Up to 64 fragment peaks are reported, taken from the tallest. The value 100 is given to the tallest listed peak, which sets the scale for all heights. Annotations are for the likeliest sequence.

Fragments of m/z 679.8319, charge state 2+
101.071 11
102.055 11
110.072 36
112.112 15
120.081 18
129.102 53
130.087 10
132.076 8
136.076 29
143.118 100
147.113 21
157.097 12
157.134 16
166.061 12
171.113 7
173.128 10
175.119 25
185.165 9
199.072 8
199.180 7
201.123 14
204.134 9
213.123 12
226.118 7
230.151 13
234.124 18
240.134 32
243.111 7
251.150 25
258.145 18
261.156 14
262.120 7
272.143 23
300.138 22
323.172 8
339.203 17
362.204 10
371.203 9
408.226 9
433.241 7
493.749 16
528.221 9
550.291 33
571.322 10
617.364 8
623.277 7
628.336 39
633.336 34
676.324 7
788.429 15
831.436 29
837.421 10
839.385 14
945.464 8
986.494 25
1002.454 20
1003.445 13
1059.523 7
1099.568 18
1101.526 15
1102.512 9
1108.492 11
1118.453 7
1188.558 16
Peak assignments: y1 147.113 | y2 204.134 | y3 261.156 | y4 408.226 | y6 633.336 | y8 831.436 | y10 1059.523 | b2 300.138 | b4 528.221 | y1-H2O 129.102 | y1-NH3 130.087 | a1 112.112 | a2 272.143 | internal-FGG 262.120 | imm. Q 101.071 | imm. F 120.081
Candidate sequences:
* (+26.02)-LC(+57.02)NNPTPQFGGK (confidence 0.90)
Modified residues: an acetaldehyde adduct on the N-terminus and carbamidomethylation on C2 | Calculated monoisotopic mass: 1357.6449 Da | Explained intensity: 27% | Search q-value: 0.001

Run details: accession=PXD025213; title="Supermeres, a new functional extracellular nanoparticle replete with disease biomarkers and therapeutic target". The sample comes from Homo sapiens. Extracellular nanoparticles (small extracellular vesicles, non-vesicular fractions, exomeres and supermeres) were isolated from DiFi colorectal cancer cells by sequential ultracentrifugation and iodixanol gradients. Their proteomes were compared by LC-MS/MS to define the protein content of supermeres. The proteins underwent trypsin digestion. The spectra come from Q Exactive Plus, and fragmentation was by HCD.